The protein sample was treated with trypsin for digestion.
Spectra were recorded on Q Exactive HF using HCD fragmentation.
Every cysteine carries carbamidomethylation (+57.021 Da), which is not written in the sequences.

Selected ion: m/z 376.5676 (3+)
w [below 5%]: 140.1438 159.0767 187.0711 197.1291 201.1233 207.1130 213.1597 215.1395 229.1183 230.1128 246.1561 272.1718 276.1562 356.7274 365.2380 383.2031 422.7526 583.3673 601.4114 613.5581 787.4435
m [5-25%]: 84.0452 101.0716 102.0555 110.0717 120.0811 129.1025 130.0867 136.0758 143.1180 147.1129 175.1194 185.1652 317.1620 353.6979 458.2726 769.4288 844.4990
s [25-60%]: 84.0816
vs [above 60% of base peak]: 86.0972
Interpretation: LVADQIRGKK (prob. 99%)
PTMs: none
Error: -1.1 ppm
Precursor neutral mass: 1126.681 Da
Peaks accounted for:
84.0452 → imm(Q-NH3)
84.0816 → imm(K-NH3)
86.0972 → imm(L/I)
101.0716 → imm(Q)
129.1025 → y1-H2O
130.0867 → y1-NH3
147.1129 → y1
159.0767 → internal AD-CO
185.1652 → a2
187.0711 → internal AD
213.1597 → b2
356.7274 → y6-NH3 2+
365.2380 → y6 2+
422.7526 → y7 2+
458.2726 → y8 2+
601.4114 → y5
844.4990 → y7